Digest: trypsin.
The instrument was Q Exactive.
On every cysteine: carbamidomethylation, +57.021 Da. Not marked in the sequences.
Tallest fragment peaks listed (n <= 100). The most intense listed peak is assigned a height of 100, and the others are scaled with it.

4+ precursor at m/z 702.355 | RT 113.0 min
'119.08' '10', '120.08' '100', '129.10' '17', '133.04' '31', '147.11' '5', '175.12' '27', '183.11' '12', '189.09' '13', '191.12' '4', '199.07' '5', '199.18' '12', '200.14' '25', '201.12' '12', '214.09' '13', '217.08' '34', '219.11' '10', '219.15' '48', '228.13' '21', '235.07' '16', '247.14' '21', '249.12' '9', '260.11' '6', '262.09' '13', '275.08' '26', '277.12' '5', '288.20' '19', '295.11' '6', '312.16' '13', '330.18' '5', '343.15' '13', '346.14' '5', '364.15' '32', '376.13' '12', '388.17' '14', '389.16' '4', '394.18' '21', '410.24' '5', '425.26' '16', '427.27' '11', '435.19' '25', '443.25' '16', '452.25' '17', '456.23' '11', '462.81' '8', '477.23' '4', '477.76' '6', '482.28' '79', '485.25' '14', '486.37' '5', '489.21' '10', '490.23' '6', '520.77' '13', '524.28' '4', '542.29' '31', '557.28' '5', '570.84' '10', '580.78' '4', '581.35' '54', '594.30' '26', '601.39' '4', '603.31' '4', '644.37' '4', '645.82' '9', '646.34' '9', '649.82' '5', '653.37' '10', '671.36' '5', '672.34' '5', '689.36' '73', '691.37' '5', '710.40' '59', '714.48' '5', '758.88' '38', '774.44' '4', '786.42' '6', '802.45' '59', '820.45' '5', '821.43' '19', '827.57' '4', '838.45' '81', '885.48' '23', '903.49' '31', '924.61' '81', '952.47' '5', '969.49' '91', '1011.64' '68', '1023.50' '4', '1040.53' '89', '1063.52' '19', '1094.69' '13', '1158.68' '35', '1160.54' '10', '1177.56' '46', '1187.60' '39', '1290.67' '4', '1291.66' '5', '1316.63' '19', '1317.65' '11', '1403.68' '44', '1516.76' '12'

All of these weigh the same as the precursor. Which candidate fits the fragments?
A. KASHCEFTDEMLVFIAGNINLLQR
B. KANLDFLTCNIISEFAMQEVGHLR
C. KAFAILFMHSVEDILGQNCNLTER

(B)

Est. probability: 0.99
Interpreted peaks:
120.08,immonium F
133.04,immonium C(cam)
175.12,y1
183.11,b2-NH3
189.09,SE-CO internal
191.12,FA-CO internal
199.07,SE-H2O internal
200.14,b2
201.12,IS internal
217.08,SE internal
219.11,FA internal
228.13,NL internal
249.12,EF-CO internal
260.11,MQ internal
262.09,TC internal
275.08,CN internal
277.12,EF internal
288.20,y2
346.14,SEF-H2O internal
364.15,SEF internal
376.13,TCN internal
388.17,CNI internal
410.24,b4-NH3
425.26,y3
427.27,b4
435.19,SEFA internal
443.25,b8-H2O++
452.25,b8++
482.28,y4
485.25,y8++
489.21,LTCN internal
490.23,NLDF internal
520.77,y9++
524.28,b5-H2O
542.29,b5
581.35,y5
594.30,y10++
645.82,b11++
649.82,y11-H2O++
671.36,b6-H2O
672.34,b6-NH3
689.36,b6
710.40,y6
758.88,y13++
802.45,b7
820.45,y7-H2O
821.43,y7-NH3
838.45,y7
885.48,b8-H2O
903.49,b8
952.47,y16++
969.49,y8
1023.50,y9-NH3
1040.53,y9
1063.52,b9
1160.54,b10-NH3
1177.56,b10
1187.60,y10
1316.63,y11
1403.68,y12
1516.76,y13